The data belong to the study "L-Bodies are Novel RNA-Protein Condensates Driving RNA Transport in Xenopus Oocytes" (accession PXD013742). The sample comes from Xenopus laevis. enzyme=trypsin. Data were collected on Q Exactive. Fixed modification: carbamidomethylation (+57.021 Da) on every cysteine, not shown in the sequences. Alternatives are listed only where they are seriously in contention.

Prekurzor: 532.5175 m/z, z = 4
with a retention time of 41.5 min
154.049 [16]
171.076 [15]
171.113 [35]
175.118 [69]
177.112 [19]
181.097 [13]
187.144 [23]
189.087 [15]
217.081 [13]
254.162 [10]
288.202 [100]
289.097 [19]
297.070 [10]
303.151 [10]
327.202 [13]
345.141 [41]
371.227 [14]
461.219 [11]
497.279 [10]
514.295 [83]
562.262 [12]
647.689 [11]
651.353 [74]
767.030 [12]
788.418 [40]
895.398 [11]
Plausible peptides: {"AVSEQLFYCQIHHPEIR": "90%"}
Molecular formula: C95H143N27O27S
Calculated mass: 2126.0367 Da
Precursor error: +1.9 ppm
Explained intensity: 72%
Backbone bonds with an ion: 6 of 16
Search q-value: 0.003
Species: Xenopus laevis
Fragment matches: 171.11 (b2), 175.12 (y1), 189.09 (int. SE-CO), 217.08 (int. SE), 288.20 (y2), 289.10 (int. CQ), 345.14 (int. SEQ), 497.28 (y4-NH3), 514.30 (y4), 651.35 (y5), 788.42 (y6)